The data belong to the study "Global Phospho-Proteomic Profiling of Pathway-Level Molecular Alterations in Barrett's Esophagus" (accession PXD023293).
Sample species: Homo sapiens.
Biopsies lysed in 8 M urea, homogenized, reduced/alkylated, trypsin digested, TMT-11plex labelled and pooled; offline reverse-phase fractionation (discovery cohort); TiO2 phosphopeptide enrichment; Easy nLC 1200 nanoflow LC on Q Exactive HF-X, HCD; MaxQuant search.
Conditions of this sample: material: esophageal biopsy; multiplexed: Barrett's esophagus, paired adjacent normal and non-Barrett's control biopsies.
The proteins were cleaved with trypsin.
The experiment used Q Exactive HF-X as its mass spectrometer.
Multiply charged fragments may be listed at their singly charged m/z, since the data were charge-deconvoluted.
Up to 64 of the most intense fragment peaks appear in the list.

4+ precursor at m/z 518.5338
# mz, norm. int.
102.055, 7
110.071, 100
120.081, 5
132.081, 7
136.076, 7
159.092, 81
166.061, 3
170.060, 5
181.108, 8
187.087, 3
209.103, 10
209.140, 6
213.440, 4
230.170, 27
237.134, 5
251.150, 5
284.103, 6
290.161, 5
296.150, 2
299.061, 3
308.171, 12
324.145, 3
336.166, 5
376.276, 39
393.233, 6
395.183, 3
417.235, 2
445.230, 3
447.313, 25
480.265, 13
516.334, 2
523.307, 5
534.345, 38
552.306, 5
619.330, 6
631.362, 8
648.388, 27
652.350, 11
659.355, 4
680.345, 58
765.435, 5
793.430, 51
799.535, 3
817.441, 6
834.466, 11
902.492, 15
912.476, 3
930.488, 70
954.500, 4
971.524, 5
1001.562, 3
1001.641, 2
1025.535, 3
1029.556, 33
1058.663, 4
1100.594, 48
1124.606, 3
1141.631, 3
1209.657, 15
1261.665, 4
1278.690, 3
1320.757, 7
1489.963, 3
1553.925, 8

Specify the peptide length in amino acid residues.
A total of 14 residues.

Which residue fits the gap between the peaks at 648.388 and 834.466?
The interval measures 186.078 and matches tryptophan (W), residue mass 186.079.

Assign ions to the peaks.
| m/z | ion |
|---|---|
| 376.276 | y1 +K[TMT6plex] |
| 447.313 | y2 +A |
| 534.345 | y3 +S |
| 648.388 | y4 +N |
| 834.466 | y5 +W |
| 971.524 | y6 +H |
| 1141.631 | y8 +VA |
| 1278.690 | y9 +H |
| 393.233 | b1 +[TMT6plex]-Y |
| 480.265 | b2 +S |
| 680.345 | b4 +AE |
| 793.430 | b5 +L |
| 930.488 | b6 +H |
| 1029.556 | b7 +V |
| 1100.594 | b8 +A |
| 619.330 | b9++ +H |
| 516.334 | y3-H2O |
| 631.362 | y4-NH3 |
| 817.441 | y5-NH3 |
| 954.500 | y6-NH3 |
| 1025.535 | y7-NH3 |
| 1124.606 | y8-NH3 |
| 1261.665 | y9-NH3 |
| 912.476 | b6-H2O |
| 523.307 | a3 |
| 652.350 | a4 |
| 765.435 | a5 |
| 902.492 | a6 |
| 1001.562 | a7 |
| 181.108 | internal AH-CO |
| 209.103 | internal AH |
| 209.140 | internal HV-CO |
| 237.134 | internal HV |
| 251.150 | internal LH |
| 296.150 | internal HW-CO |
| 308.171 | internal HVA |
| 324.145 | internal HW |
| 395.183 | internal AHW |
| 445.230 | internal HVAH |
| 102.055 | immonium E |
| 110.071 | immonium H |
| 136.076 | immonium Y |
| 159.092 | immonium W |
| 230.170 | whole tag |

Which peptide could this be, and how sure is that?
[TMT6plex]-YSAELHVAHWNSAK[TMT6plex] (secure, 99%)

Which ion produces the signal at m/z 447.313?
The ion y2 gives the peak at m/z 447.313; it corresponds to the last 2 residues (AK), charge 1+.

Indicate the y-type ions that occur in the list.
y1, y2, y3, y4, y5, y6, y8 and y9.

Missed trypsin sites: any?
Missed sites: 0.

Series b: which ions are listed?
b1, b2, b4, b5, b6, b7, b8 and b9.